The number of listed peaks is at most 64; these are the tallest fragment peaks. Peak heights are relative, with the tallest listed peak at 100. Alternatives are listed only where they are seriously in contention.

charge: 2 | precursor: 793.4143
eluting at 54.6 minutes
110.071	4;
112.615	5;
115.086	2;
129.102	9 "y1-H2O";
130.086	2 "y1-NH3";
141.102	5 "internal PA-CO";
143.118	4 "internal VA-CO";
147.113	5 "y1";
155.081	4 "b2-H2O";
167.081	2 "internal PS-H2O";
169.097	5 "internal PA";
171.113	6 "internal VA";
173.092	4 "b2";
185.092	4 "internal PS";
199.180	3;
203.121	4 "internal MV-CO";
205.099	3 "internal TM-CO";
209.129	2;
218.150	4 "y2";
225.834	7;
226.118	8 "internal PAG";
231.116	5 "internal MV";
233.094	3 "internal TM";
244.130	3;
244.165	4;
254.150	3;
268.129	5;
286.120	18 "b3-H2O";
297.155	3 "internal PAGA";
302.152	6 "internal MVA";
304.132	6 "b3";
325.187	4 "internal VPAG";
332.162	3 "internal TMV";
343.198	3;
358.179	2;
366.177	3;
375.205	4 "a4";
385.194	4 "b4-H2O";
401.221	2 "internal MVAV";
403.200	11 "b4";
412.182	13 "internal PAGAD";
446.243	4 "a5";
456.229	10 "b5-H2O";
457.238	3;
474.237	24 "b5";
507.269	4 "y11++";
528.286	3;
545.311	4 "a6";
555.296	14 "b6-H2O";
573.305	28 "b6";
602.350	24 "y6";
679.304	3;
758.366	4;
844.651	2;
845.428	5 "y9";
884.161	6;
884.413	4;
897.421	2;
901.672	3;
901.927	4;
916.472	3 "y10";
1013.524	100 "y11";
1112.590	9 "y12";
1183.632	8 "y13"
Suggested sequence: ATMVAVPAGADPSTVAK [firm, 99%]
PTMs: none
Elemental formula: C68H116N18O23S
Precursor mass error: -2.6 ppm
Share of listed intensity explained: 83%
Cleavages seen: 10 of 16
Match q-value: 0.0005
Protein: AT-rich interactive domain-containing protein 2 (ARID2, Q68CP9)
Position in protein: 1551-1567
Protein's organism: Homo sapiens
Termini: one end was not made by the enzyme

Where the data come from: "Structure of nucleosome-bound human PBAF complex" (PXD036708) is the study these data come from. This one is from Homo sapiens. Conditions of this sample: strain: Expi293F; material: purified recombinant PBAF complex bound to acetylated nucleosome; treatment: DSS cross-linking with ADP-BeF3. Proteins were digested with trypsin. The spectra come from Q Exactive, and fragmentation was by HCD.